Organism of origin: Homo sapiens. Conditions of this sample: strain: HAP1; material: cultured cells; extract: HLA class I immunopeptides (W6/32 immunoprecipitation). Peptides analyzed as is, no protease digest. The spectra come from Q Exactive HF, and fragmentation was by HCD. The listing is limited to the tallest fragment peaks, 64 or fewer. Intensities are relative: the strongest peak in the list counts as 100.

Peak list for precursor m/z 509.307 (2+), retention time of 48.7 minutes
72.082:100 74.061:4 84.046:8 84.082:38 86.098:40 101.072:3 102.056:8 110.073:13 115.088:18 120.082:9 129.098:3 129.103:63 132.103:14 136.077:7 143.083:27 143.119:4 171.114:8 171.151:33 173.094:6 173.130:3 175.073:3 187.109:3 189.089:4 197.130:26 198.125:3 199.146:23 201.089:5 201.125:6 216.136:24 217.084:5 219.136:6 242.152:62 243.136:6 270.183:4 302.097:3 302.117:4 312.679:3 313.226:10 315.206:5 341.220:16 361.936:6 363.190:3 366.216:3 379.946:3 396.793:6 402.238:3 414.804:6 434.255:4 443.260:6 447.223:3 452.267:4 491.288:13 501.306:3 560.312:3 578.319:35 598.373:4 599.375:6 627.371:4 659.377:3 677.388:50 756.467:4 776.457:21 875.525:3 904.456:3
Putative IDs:
  AAVVVSKSGSL | 99%
Molecular formula: C44H80N12O15 | Calculated mass: 1016.5866 Da | Matched intensity: 69% | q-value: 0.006 | Source protein: Nucleolar and coiled-body phosphoprotein 1 (NOLC1, Q14978) | Location: 573-583 | Order not fixed by the main ion series: S8-G9
Labelled peaks:
72.082 100 Imm-V
74.061 4 unknown
84.046 8 unknown
84.082 38 Imm-K-NH3
86.098 40 Imm-L/I
101.072 3 unknown
102.056 8 unknown
110.073 13 unknown
115.088 18 a2
120.082 9 unknown
129.098 3 unknown
129.103 63 unknown
132.103 14 y1
136.077 7 unknown
143.083 27 b2
143.119 4 internal-AV-CO
171.114 8 internal-AV
171.151 33 internal-VV-CO
173.094 6 unknown
173.130 3 unknown
175.073 3 unknown
187.109 3 internal-VS
189.089 4 unknown
197.130 26 unknown
198.125 3 internal-SK-H2O
199.146 23 internal-VV
201.089 5 unknown
201.125 6 y2-H2O
216.136 24 internal-SK
217.084 5 unknown
219.136 6 y2
242.152 62 b3
243.136 6 unknown
270.183 4 internal-AVV
302.097 3 unknown
302.117 4 unknown
312.679 3 unknown
313.226 10 a4
315.206 5 internal-VSK
341.220 16 b4
361.936 6 unknown
363.190 3 y4
366.216 3 unknown
379.946 3 unknown
396.793 6 unknown
402.238 3 internal-VSKS
414.804 6 unknown
434.255 4 unknown
443.260 6 unknown
447.223 3 unknown
452.267 4 unknown
491.288 13 y5
501.306 3 unknown
560.312 3 y6-H2O
578.319 35 y6
598.373 4 unknown
599.375 6 unknown
627.371 4 unknown
659.377 3 y7-H2O
677.388 50 y7
756.467 4 unknown
776.457 21 y8
875.525 3 y9
904.456 3 unknown